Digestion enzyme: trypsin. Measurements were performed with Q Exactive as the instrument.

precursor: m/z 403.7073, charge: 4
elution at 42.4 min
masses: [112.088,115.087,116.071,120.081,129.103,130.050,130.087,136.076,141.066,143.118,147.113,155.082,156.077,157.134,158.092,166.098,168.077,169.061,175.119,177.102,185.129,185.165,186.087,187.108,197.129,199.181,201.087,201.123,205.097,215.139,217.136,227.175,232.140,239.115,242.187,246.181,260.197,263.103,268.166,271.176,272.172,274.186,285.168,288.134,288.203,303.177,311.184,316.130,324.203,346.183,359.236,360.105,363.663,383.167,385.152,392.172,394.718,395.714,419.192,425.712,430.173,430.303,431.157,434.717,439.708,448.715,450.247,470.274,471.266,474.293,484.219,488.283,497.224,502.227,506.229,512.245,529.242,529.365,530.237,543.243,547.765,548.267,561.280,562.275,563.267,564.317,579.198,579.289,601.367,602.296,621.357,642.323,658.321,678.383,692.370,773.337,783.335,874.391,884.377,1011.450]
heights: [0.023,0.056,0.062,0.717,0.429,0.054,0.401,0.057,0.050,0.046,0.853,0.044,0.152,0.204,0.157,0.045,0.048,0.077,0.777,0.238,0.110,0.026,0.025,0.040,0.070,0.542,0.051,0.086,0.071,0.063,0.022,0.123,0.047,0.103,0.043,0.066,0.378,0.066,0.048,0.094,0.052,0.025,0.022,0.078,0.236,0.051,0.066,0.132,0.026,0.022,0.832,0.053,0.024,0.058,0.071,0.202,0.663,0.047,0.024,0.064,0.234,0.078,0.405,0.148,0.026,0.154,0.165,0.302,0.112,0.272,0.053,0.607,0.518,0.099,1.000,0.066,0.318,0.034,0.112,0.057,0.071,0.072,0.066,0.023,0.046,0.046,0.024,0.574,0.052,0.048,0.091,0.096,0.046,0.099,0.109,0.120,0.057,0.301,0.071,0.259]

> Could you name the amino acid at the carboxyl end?
R, arginine.

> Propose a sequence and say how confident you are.
1. HTDRDTGLDIEAIR - 99%

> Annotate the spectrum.
Imm-R-NH3 112.088
y1-NH3 158.092
y1 175.119
b2 239.115
y2-NH3 271.176
y2 288.203
y3 359.236
b6²⁺ 363.663
b7-H2O²⁺ 383.167
b7²⁺ 392.172
b8-H2O²⁺ 439.708
b8²⁺ 448.715
y4-H2O 470.274
y4 488.283
b9-H2O²⁺ 497.224
b9²⁺ 506.229
y5 601.367
b7 783.335
b9 1011.450

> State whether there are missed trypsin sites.
Missed sites: 1, after R4.

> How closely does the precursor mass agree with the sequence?
Computed m/z 403.7076, giving -0.7 ppm error.